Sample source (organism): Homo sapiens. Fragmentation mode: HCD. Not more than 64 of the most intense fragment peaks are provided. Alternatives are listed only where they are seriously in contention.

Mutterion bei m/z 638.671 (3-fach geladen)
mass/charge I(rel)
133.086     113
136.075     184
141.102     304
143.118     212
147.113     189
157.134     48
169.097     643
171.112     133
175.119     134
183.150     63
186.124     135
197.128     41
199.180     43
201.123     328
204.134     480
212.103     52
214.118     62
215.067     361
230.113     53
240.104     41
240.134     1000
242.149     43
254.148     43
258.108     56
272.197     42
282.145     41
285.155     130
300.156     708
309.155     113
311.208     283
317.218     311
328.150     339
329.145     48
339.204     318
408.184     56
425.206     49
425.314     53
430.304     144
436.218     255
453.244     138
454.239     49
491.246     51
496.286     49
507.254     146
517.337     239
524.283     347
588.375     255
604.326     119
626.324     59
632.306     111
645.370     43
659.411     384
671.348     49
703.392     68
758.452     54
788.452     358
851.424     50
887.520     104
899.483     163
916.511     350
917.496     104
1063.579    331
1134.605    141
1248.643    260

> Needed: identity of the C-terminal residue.
K (lysine).

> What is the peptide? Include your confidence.
(+42.01)-GDIPAAVNAFQEAASLLGK
Certainty: very strong, 99%

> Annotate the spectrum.
240.134 [internal PAA]; 300.156 [a3]; 169.097 [internal PA]; 204.134 [y2]; 659.411 [y7]; 215.067 [b2]; 788.452 [y8]; 916.511 [y9]; 524.283 [internal PAAVNA]; 328.150 [b3]; 1063.579 [y10]; 201.123 [internal SL]; 339.204 [internal PAAV]; 317.218 [y3]; 141.102 [internal PA-CO]; 1248.643 [y12]; 588.375 [y6]; 517.337 [y5]; 143.118 [internal AV-CO]; 147.113 [y1]; 899.483 [y9-NH3]; 430.304 [y4]; 1134.605 [y11]; 453.244 [internal PAAVN]; 186.124 [y2-H2O]; 171.112 [internal AV]; 285.155 [internal AVN]; 214.118 [internal VN]; 258.108 [internal QE]; 230.113 [internal AAS]; 212.103 [internal AAS-H2O]; 851.424 [b9]; 425.206 [b4]; 329.145 [internal QEA]; 242.149 [internal AAV]

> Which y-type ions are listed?
y1, y2, y3, y4, y5, y6, y7, y8, y9, y10, y11 and y12.